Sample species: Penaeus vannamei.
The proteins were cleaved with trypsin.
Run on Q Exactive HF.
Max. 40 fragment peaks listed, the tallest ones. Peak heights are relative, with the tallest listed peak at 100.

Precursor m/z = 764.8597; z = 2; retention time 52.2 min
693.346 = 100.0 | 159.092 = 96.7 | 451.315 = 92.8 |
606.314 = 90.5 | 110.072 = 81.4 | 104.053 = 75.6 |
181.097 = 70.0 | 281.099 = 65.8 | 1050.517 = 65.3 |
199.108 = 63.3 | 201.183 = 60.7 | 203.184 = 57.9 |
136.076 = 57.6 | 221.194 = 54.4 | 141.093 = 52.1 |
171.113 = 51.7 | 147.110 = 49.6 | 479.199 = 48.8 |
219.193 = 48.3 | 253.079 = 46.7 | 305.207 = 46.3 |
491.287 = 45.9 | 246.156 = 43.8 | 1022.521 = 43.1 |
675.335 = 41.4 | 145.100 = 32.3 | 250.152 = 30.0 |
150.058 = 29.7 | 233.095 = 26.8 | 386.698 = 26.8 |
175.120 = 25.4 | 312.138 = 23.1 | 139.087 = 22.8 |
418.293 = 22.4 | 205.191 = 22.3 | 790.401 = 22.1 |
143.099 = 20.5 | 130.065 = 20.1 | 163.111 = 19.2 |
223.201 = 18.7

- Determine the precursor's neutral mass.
  Neutral mass: 1527.705 Da; formula: (m/z − 1.00728) × 2.

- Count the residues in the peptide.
  The peptide is 10 residues long.

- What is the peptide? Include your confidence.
  [iTRAQ8plex]-WDSPPYPTMM
Assignment confidence: confident

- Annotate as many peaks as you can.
  b3 at 693.35 | immonium W at 159.09 | b2 at 606.31 | immonium M at 104.05 | y2 at 281.10 | b6 at 1050.52 | immonium Y at 136.08 | y4 at 479.20 | b1 at 491.29 | a6 at 1022.52 | b3-H2O at 675.34 | y1 at 150.06 | b4 at 790.40

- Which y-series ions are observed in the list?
  y1, y2 and y4.

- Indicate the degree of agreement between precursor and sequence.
  The m/z calculates to 764.8595, so the error is +0.2 ppm.

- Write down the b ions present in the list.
  b1, b2, b3, b4 and b6.

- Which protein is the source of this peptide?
  Alpha glucosidase (glu, Q9NFY8), residues 505 to 514; the same sequence is also encoded elsewhere (other genes: 1).